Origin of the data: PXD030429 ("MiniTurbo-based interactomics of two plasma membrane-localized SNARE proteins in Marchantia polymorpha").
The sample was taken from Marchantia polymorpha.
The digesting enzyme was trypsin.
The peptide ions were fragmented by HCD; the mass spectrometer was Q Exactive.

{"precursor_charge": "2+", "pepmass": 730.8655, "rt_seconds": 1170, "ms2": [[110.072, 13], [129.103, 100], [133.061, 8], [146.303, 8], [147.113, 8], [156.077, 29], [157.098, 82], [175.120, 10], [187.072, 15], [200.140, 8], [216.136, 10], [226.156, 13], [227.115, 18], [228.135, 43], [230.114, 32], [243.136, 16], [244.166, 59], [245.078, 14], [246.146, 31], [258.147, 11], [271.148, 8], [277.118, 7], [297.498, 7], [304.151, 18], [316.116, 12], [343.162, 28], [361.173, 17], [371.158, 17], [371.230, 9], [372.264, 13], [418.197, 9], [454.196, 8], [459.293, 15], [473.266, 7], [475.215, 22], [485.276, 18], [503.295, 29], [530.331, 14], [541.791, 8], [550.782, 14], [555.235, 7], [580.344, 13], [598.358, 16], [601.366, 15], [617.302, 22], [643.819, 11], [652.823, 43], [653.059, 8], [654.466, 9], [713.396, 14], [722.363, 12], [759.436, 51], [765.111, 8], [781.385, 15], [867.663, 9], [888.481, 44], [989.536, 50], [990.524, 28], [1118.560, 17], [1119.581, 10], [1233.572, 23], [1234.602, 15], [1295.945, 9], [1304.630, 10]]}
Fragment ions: y1 at 147.113, y2 at 244.166, y3 at 372.264, y4 at 459.293, y5 at 530.331, y6 at 601.366, y8 at 759.436, y9 at 888.481, y10 at 989.536, y11 at 1118.560, y12++ at 617.302, y13 at 1304.630, y13++ at 652.823, b2 at 157.098, b3 at 228.135, b4 at 343.162, y2-H2O at 226.156, y11-H2O++ at 550.782, y13-H2O++ at 643.819, b5-H2O at 454.196, b6-H2O at 555.235, a2 at 129.103, a3 at 200.140, int AD at 187.072, int SK at 216.136, int GTA at 230.114, int DE at 245.078, int ADE at 316.116
Sequences that fit:
1) GVADETEGTAASKPK	confident, 99%
PTMs: none | Calculated mass: 1459.7155 Da | Error: +0.7 ppm | Backbone bonds with an ion: 12 of 14 | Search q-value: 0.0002